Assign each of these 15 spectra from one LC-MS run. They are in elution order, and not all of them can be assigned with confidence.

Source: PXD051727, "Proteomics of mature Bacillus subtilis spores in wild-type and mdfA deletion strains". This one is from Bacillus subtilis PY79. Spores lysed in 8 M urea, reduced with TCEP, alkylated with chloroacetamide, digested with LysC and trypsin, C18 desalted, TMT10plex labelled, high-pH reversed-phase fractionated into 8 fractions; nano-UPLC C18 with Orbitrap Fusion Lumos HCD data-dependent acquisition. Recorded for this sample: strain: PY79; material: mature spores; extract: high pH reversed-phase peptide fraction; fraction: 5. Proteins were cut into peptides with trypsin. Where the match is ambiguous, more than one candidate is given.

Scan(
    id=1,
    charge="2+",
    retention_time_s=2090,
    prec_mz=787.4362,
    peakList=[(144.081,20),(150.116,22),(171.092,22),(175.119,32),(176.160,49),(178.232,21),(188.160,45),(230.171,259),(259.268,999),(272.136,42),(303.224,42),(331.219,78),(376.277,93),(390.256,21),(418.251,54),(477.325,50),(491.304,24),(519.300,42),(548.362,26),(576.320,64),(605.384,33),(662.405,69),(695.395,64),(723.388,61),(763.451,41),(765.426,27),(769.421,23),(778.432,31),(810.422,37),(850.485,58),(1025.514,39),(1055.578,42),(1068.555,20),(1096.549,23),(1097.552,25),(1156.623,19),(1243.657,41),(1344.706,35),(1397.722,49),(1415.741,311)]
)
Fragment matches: intact tag at 230.17 | y1 at 376.28 | b1 at 331.22 | y5 at 662.41 | a5 at 695.40 | b4 at 576.32 | b5 at 723.39 | y7 at 850.49 | b2 at 418.25 | y2 at 477.33 | a1 at 303.22 | b3 at 519.30 | y6 at 763.45 | b9 at 1025.51 | b6 at 810.42 | y4 at 605.38 | y3 at 548.36 | b10 isotope at 1097.55 | a3 at 491.30 | b10 at 1096.55 | a2 at 390.26 | a10 at 1068.56
Candidates:
#1 [TMT6plex]-TSTGFSTGGATK[TMT6plex] with an M+1 precursor | near certain, 99%
Modifications: a TMT 6/10/11-plex tag on the N-terminus and a TMT 6/10/11-plex tag on K12 | Elemental formula: C62[13C]8H115N15[15N]2O23

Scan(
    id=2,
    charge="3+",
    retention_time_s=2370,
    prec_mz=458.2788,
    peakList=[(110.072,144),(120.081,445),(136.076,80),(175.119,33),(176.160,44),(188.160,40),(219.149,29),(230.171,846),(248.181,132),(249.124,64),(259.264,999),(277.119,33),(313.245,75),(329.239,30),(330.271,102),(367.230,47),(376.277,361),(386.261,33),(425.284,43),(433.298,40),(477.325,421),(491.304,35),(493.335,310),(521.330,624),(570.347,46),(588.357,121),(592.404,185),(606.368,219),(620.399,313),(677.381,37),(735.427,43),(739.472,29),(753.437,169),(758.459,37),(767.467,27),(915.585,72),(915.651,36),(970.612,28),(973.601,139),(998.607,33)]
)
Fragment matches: intact tag at 230.17 | b2 at 521.33 | imm. F at 120.08 | y2 at 477.33 | y1 at 376.28 | b3 at 620.40 | a2 at 493.34 | y3 at 606.37 | a3 at 592.40 | y4 at 753.44 | y3-H2O at 588.36 | a1 at 330.27 | imm. Y at 136.08 | internal-FE-CO at 249.12 | y4-H2O at 735.43 | internal-FE at 277.12 | a4 at 739.47 | b4 at 767.47
Candidates:
#1 K[TMT6plex]YVFETK[TMT6plex] | very likely, 85%
#2 anything else | long shot, 15%
Modifications: a TMT 6/10/11-plex tag on K1 and a TMT 6/10/11-plex tag on K7 | Elemental formula: C60[13C]8H107N11[15N]2O16

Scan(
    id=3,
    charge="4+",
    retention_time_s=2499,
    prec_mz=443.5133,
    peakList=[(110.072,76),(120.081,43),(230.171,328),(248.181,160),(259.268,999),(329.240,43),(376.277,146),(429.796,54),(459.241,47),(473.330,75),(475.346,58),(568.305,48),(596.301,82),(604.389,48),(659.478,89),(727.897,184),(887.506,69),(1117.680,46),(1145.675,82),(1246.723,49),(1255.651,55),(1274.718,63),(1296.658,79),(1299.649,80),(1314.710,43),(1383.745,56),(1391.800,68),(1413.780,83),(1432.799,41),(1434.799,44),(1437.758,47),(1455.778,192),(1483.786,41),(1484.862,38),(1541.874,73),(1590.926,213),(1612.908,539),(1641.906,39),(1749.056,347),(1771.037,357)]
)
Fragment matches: parent at 1771.04 | intact tag at 230.17 | y1 at 376.28 | b7 at 1145.68 | y2 at 475.35 | a7 at 1117.68 | imm. F at 120.08
Candidates:
#1 [TMT6plex]-AGFK[TMT6plex]PGEEVK[TMT6plex] with a sodium ion in place of a proton (+21.982 Da); the site is not settled | toss-up, 40%
#2 anything else | toss-up, 60%

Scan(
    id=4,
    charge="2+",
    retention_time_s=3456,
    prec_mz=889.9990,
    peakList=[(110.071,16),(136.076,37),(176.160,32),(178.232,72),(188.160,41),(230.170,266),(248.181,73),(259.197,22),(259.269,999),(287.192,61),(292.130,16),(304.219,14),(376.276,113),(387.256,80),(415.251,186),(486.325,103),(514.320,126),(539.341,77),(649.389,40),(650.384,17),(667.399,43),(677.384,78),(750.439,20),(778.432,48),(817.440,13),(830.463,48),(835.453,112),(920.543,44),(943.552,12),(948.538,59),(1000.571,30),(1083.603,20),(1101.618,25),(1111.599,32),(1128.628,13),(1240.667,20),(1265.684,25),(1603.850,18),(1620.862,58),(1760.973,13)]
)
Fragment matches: intact tag at 230.17 | b2 at 415.25 | b3 at 514.32 | y1 at 376.28 | b6 at 835.45 | a3 at 486.33 | a2 at 387.26 | b4 at 677.38 | y2 at 539.34 | b1 at 287.19 | b7 at 948.54 | b5 at 778.43 | y4 at 830.46 | a7 at 920.54 | y3 at 667.40 | y3-H2O at 649.39 | imm. Y at 136.08 | b8 at 1111.60 | y6 at 1000.57 | y7 at 1101.62 | a1 at 259.20 | y7-H2O at 1083.60 | a5 at 750.44 | internal-YQ at 292.13 | b6-H2O at 817.44 | y5 at 943.55
Candidates:
#1 [TMT6plex]-GQVYTGLYQYK[TMT6plex] with an M+1 precursor | near certain, 99%
Modifications: a TMT 6/10/11-plex tag on the N-terminus and a TMT 6/10/11-plex tag on K11 | Elemental formula: C78[13C]8H130N16[15N]2O22

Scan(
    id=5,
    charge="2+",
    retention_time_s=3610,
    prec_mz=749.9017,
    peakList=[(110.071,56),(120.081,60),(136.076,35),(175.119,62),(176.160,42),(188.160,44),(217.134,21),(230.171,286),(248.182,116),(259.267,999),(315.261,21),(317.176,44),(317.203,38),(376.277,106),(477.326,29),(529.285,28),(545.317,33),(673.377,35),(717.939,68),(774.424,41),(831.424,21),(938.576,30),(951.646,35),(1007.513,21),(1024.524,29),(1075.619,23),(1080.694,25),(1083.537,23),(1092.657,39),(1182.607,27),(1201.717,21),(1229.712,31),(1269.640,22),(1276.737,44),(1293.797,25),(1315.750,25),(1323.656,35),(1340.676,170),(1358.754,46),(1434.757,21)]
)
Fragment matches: intact tag at 230.17 | y1 at 175.12 | b5 at 774.42 | b1 at 317.20 | imm. Y at 136.08 | b4 at 673.38 | b3 at 545.32 | b7 at 1024.52
Candidates:
#1 [TMT6plex]-SVEQTYSWLR with an M+1 precursor | very likely, 85%
#2 anything else | long shot, 15%
Modifications: a TMT 6/10/11-plex tag on the N-terminus | Elemental formula: C65[13C]4H105N16[15N]O20

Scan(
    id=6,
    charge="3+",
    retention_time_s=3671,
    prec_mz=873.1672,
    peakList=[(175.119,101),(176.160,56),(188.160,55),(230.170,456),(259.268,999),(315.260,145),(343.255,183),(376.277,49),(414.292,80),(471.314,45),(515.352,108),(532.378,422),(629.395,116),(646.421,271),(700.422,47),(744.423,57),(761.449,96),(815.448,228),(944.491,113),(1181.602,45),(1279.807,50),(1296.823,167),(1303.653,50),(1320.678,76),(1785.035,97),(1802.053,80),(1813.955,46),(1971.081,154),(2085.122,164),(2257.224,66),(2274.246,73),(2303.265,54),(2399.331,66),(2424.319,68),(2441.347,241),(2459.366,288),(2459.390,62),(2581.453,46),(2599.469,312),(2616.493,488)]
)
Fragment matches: parent at 2616.49 | intact tag at 230.17 | y2 at 532.38 | y3 at 646.42 | b6 at 815.45 | b1 at 343.26 | y9 at 1296.82 | b17 at 2085.12 | b16 at 1971.08 | a1 at 315.26 | y3-NH3 at 629.40 | b7 at 944.49 | y2-NH3 at 515.35 | y1 at 175.12 | y13-NH3 at 1785.04 | y4 at 761.45 | b2 at 414.29 | y13 at 1802.05 | b10 at 1320.68 | y18 at 2274.25 | y18-NH3 at 2257.22 | y4-NH3 at 744.42 | b10-NH3 at 1303.65 | y9-NH3 at 1279.81 | b5 at 700.42 | b3 at 471.31
Candidates:
#1 [TMT6plex]-LAGTQDEYGRPVLLLN[Deamidated]NK[TMT6plex]R with an M+1 precursor | likely, 75%
#2 [TMT6plex]-LAGTQDEYGRPVLLLNN[Deamidated]K[TMT6plex]R with an M+1 precursor | long shot, 15%

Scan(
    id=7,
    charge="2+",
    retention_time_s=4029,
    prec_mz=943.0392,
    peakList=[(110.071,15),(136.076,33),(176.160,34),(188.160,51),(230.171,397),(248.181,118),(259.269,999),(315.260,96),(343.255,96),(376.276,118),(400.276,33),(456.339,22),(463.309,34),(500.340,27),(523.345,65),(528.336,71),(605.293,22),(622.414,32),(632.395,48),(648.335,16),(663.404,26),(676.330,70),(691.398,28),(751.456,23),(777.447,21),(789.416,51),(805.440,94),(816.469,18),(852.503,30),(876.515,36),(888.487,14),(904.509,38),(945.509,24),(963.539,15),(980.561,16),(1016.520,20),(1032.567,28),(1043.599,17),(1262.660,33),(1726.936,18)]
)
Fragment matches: intact tag at 230.17 | y1 at 376.28 | a1 at 315.26 | b1 at 343.26 | b5 at 805.44 | b3 at 528.34 | y2 at 523.35 | b6 at 904.51 | a6 at 876.52 | b2 at 400.28 | imm. Y at 136.08 | b9 at 1262.66 | y3 at 622.41 | y5 at 852.50 | b7 at 1032.57 | b4 at 691.40 | a3 at 500.34 | a4 at 663.40 | y4 at 751.46 | a5 at 777.45 | y6 at 980.56 | y6-NH3 at 963.54
Candidates:
#1 [TMT6plex]-IGQYNVQTEVFK[TMT6plex] with an M+1 precursor | near certain, 99%
Modifications: a TMT 6/10/11-plex tag on the N-terminus and a TMT 6/10/11-plex tag on K12 | Elemental formula: C81[13C]8H140N18[15N]2O24

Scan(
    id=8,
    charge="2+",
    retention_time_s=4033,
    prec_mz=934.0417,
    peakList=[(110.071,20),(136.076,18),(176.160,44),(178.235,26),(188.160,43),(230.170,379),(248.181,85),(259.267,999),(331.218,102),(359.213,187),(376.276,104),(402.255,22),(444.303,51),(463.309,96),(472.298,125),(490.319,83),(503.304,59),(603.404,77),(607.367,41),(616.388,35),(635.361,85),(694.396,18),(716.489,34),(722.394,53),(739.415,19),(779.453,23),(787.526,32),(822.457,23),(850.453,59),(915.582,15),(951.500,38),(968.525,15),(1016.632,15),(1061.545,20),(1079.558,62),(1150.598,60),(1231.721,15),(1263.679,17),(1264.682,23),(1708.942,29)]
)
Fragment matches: intact tag at 230.17 | b1 at 359.21 | b2 at 472.30 | y1 at 376.28 | a1 at 331.22 | b3 at 635.36 | y2 at 490.32 | y3 at 603.40 | b7 at 1079.56 | b8 at 1150.60 | b5 at 850.45 | b4 at 722.39 | a2 at 444.30 | a3 at 607.37 | b6 at 951.50 | y4 at 716.49 | y5 at 787.53 | b9 isotope at 1264.68 | a5 at 822.46 | b7-H2O at 1061.55 | imm. Y at 136.08 | a4 at 694.40 | b9 at 1263.68 | y7 at 1016.63 | y6 at 915.58 | y9 at 1231.72
Candidates:
#1 [TMT6plex]-ELYSQTQAILNK[TMT6plex] with an M+1 precursor | near certain, 99%
Modifications: a TMT 6/10/11-plex tag on the N-terminus and a TMT 6/10/11-plex tag on K12 | Elemental formula: C78[13C]8H142N18[15N]2O25

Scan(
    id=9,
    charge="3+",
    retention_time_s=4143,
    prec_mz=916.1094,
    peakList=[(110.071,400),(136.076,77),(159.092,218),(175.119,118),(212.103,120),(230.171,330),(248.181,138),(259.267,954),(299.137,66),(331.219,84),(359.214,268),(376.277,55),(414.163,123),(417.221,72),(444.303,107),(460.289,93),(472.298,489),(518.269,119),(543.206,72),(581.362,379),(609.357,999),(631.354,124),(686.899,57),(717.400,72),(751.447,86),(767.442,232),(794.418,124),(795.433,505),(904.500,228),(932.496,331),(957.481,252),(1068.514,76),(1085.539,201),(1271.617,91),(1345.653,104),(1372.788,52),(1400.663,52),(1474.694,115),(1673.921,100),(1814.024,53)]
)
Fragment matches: b3 at 609.36 | b4 at 795.43 | b2 at 472.30 | imm. H at 110.07 | a3 at 581.36 | b5 at 932.50 | intact tag at 230.17 | b1 at 359.21 | y8 at 957.48 | a4 at 767.44 | a5 at 904.50 | imm. W at 159.09 | y9 at 1085.54 | y6 at 631.35 | y7 at 794.42 | internal-PNSD at 414.16 | internal-PN at 212.10 | y5 at 518.27 | y1 at 175.12 | b10 at 1474.69 | a2 at 444.30 | b9 at 1345.65 | y10 at 1271.62 | a1 at 331.22 | imm. Y at 136.08 | y9-NH3 at 1068.51 | y4 at 417.22 | internal-PNSDE at 543.21 | internal-PNS at 299.14 | y11 at 1400.66
Candidates:
#1 [TMT6plex]-ELHWHPNSDEWQYYLTGQGR with an M+1 precursor | near certain, 99%
Modifications: a TMT 6/10/11-plex tag on the N-terminus | Elemental formula: C122[13C]4H174N33[15N]O36

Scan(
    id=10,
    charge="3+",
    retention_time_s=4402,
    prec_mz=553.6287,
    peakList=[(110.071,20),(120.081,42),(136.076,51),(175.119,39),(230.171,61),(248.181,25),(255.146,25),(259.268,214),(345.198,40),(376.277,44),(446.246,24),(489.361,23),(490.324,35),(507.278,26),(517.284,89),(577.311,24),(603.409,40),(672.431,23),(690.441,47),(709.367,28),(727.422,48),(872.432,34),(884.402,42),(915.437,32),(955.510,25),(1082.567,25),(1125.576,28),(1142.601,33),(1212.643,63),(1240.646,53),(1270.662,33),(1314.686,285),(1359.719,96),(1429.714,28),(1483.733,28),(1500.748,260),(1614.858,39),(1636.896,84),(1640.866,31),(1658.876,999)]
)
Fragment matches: none
Candidates: no confident match

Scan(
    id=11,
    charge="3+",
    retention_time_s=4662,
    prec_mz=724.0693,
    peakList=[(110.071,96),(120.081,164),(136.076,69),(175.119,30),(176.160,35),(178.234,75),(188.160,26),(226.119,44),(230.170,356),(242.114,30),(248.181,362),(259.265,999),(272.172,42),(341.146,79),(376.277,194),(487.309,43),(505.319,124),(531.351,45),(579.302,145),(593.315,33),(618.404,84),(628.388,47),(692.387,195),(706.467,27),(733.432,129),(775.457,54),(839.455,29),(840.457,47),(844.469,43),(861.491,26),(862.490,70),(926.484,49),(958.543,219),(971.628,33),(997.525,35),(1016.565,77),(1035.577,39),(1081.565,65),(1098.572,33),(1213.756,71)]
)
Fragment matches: intact tag at 230.17 | y6 at 958.54 | b4 at 692.39 | y1 at 376.28 | imm. F at 120.08 | b3 at 579.30 | y4 at 733.43 | y2 at 505.32 | y3 at 618.40 | internal-PQD at 341.15 | b6-CH4SO at 862.49 | b5-CH4SO at 775.46 | b6 at 926.48 | b5 isotope at 840.46 | b4-CH4SO at 628.39 | y2-H2O at 487.31 | y5-NH3 at 844.47 | b7 at 997.53 | b8 at 1098.57 | b5 at 839.46 | y5 at 861.49
Candidates:
#1 [TMT6plex]-TTM[Oxidation]LFSATLPQDIEK[TMT6plex] with an M+1 precursor | near certain, 99%
Modifications: a TMT 6/10/11-plex tag on the N-terminus, oxidation on M3 and a TMT 6/10/11-plex tag on K15 | Elemental formula: C91[13C]8H163N19[15N]2O30S

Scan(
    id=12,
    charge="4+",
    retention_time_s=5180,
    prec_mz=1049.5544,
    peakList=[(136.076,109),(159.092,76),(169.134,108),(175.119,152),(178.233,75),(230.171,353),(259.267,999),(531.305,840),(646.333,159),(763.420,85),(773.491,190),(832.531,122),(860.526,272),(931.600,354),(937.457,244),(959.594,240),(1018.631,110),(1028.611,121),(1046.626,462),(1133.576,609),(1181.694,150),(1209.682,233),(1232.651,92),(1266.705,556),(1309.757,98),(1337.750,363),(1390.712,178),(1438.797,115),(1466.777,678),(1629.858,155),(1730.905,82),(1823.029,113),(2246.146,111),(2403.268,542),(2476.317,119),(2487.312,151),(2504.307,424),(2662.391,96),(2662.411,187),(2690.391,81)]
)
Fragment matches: y4 at 531.31 | y10 at 1133.58 | b8 at 1266.71 | b16 at 2403.27 | b6 at 1046.63 | b17 at 2504.31 | b9 at 1337.75 | a5 at 931.60 | intact tag at 230.17 | b4 at 860.53 | y8 at 937.46 | b5 at 959.59 | b7 at 1209.68 | b3 at 773.49 | y13 at 1390.71 | y5 at 646.33 | b11 at 1629.86 | y1 at 175.12 | a7 at 1181.69 | a4 at 832.53 | b6-H2O at 1028.61 | a17 at 2476.32 | a6 at 1018.63 | imm. Y at 136.08 | a9 at 1309.76 | a18 at 2662.39 | y11 at 1232.65 | b15^3 at 763.42 | b12 at 1730.91 | b18 at 2690.39 | imm. W at 159.09
Candidates:
#1 [TMT6plex]-K[TMT6plex]GESVSYGAEYTAEK[TMT6plex]DTWIGTVPVGYADGWLR with an M+2 precursor | near certain, 99%
Modifications: a TMT 6/10/11-plex tag on the N-terminus, a TMT 6/10/11-plex tag on K1 and a TMT 6/10/11-plex tag on K15 | Elemental formula: C183[13C]12H293N42[15N]3O57

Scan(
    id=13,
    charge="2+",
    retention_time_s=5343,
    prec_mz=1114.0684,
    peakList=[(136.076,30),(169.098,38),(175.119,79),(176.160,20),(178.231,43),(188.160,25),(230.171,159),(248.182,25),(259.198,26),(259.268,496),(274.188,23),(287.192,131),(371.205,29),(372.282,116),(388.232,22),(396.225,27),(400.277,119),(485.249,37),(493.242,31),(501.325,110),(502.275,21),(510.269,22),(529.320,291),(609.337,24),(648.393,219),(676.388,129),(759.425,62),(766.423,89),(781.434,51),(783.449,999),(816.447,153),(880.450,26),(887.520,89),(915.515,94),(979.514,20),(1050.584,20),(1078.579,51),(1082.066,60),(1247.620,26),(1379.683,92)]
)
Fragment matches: y7 at 783.45 | b3 at 529.32 | a4 at 648.39 | intact tag at 230.17 | b6-CH4SO at 816.45 | b1 at 287.19 | b4 at 676.39 | b2 at 400.28 | a2 at 372.28 | a3 at 501.33 | b7-CH4SO at 915.52 | b10-CH4SO at 1379.68 | y7-NH3 at 766.42 | y1 at 175.12 | b5-CH4SO at 759.43 | b8-CH4SO at 1078.58 | internal-PA at 169.10 | y4-NH3 at 485.25 | imm. Y at 136.08 | y3-NH3 at 371.21 | internal-PALN at 396.23 | y10 at 1247.62 | b6 at 880.45 | a1 at 259.20 | internal-PALNNV at 609.34 | y2 at 274.19 | y3 at 388.23 | internal-PALNN at 510.27 | y4 at 502.28 | b7 at 979.51
Candidates:
#1 [TMT6plex]-GLEFM[Oxidation]GVYWDPALNNVR with an M+1 precursor | near certain, 99%
Modifications: a TMT 6/10/11-plex tag on the N-terminus and oxidation on M5 | Elemental formula: C99[13C]4H153N24[15N]O28S

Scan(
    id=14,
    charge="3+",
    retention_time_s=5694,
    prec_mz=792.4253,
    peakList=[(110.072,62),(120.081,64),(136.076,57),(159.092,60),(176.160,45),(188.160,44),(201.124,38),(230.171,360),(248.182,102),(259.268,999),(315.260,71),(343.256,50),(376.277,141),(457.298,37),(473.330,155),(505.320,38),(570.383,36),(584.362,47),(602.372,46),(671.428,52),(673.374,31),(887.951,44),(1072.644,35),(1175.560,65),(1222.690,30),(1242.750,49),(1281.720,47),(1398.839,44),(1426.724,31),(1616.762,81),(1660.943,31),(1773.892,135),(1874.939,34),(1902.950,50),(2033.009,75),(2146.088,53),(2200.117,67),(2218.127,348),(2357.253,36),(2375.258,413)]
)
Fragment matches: parent at 2375.26 | intact tag at 230.17 | y2 at 473.33 | y1 at 376.28 | b14 at 1773.89 | y16 at 2033.01 | a1 at 315.26 | imm. W at 159.09 | imm. Y at 136.08 | b5 at 671.43 | b15 at 1902.95 | b1 at 343.26 | y3-H2O at 584.36 | y3 at 602.37 | b3 at 457.30 | b4 at 570.38 | a15 at 1874.94 | b10 at 1222.69
Candidates:
#1 [TMT6plex]-LGGLTITSVESWYDEPK[TMT6plex] plus a sodium ion in place of a proton (+21.982 Da), site not determined | very likely, 90%

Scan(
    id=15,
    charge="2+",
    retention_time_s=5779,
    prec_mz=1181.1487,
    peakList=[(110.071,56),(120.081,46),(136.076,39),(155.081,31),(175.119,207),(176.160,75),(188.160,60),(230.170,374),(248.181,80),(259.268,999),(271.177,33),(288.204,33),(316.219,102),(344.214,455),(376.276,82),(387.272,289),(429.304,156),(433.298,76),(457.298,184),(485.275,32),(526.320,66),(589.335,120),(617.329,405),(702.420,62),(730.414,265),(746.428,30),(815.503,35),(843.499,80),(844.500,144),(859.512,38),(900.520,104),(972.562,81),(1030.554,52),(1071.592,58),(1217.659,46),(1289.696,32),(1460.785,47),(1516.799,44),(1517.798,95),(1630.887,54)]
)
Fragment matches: b1 at 344.21 | b3 at 617.33 | intact tag at 230.17 | y3 at 387.27 | b4 at 730.41 | y1 at 175.12 | b2 at 457.30 | a2 at 429.30 | b5 isotope at 844.50 | a3 at 589.34 | b6 at 900.52 | a1 at 316.22 | y15 isotope at 1517.80 | b5 at 843.50 | a4 at 702.42 | y9 at 1030.55 | y15 at 1516.80 | a5 at 815.50 | y2-NH3 at 271.18 | y2 at 288.20 | y4-NH3 at 485.28
Candidates:
#1 [TMT6plex]-NIC[Carbamidomethyl]LLGATGSIGEQTLDVLR with an M+2 precursor | near certain, 99%
Modifications: a TMT 6/10/11-plex tag on the N-terminus and carbamidomethylation on C3 | Elemental formula: C98[13C]4H176N27[15N]O33S